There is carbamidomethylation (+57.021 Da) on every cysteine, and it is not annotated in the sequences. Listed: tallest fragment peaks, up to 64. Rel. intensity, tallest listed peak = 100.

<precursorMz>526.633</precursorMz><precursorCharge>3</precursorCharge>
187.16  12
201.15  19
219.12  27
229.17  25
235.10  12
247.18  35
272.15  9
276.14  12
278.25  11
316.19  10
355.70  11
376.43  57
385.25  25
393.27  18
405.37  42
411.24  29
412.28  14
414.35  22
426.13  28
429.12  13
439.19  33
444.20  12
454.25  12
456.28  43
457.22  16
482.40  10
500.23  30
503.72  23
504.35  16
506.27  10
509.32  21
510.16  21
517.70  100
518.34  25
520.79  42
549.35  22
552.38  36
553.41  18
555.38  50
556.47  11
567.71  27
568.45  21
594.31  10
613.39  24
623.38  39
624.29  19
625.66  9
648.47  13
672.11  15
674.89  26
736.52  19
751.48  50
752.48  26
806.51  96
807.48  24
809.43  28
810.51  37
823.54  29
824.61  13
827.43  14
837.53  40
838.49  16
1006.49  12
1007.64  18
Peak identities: 272.15 (y2); 376.43 (y7^2); 385.25 (y3); 405.37 (b7-18^2); 414.35 (b7^2); 426.13 (b4-18 or y8^2); 444.20 (b4); 456.28 (y4); 457.22 (y4 M+1); 520.79 (p-18^3); 555.38 (y5); 556.47 (y5 M+1); 567.71 (y10^2); 625.66 (y11^2); 674.89 (y12^2); 751.48 (y7); 752.48 (y7 M+1); 827.43 (b7)
Peptide call: QTVDFHVPVVALPR
Confidence: very high
Calculated monoisotopic mass: 1576.8726 Da
Intensity explained: 32%
Bonds covered: 8 of 13
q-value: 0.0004
Precursor neutral mass: 1576.877 Da
Order not shown by the fragments: Q1-T2, F5-V7, P8-V9, P13-R14

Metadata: The sample analysed here came from Cutibacterium granulosum DSM 20700. Enzyme: trypsin. Instrument = Orbitrap Fusion Lumos; fragmentation = CID. The fragment scans are low resolution (about ±0.5 m/z).